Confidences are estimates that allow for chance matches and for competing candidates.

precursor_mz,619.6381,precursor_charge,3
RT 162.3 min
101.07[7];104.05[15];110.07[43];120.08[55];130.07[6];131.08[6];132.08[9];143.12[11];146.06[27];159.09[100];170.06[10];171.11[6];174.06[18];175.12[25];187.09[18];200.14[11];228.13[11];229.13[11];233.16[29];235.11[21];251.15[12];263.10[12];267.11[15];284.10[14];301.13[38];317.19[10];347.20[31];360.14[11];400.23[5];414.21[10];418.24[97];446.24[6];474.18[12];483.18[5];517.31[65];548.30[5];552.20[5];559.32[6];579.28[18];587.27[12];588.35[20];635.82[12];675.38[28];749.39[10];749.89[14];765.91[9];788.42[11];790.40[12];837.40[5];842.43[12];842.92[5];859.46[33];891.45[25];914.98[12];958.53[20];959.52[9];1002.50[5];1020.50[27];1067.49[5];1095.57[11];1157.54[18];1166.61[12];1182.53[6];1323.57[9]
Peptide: (ac)-MWNLLHETDSAVATAR
P(correct): 99%
PTMs: acetylation on the N-terminus
Formula: C80H125N23O26S
Calculated monoisotopic mass: 1855.8887 Da
Precursor error: +2.0 ppm
Matched intensity: 71%
Bond coverage: 14 of 15
Protein match: Glutamate carboxypeptidase 2 (FOLH1, Q04609)
Position in protein: 1-16
Organism: Homo sapiens
Matched peaks:
ion	m/z
Imm-M	104.05
Imm-H	110.07
int AV-CO	143.12
a1	146.06
Imm-W	159.09
int AV	171.11
b1	174.06
y1	175.12
int NL-CO	200.14
int NL	228.13
y2-NH3	229.13
int LH	251.15
int HE	267.11
int WN	301.13
y3	347.20
b2	360.14
y4-H2O	400.23
int WNL	414.21
y4	418.24
y9++	446.24
b3	474.18
int HETD	483.18
y5	517.31
y11++	579.28
b4	587.27
y6	588.35
y12++	635.82
y7	675.38
y14++	749.39
y14++ iso1	749.89
y8	790.40
b6	837.40
y15++	842.43
y9	891.45
y10-H2O	1002.50
y10	1020.50
b8	1067.49
y11	1157.54
b9	1182.53
b11-NH3	1323.57

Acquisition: Sample source (organism): Homo sapiens. Recorded for this sample: material: prostate tissue, FFPE radical prostatectomy; extract: whole cell protein extract, FASP digest; method: super-SILAC spike-in, SAX fractionation, Q Exactive. Enzyme: trypsin. Fragmentation by HCD.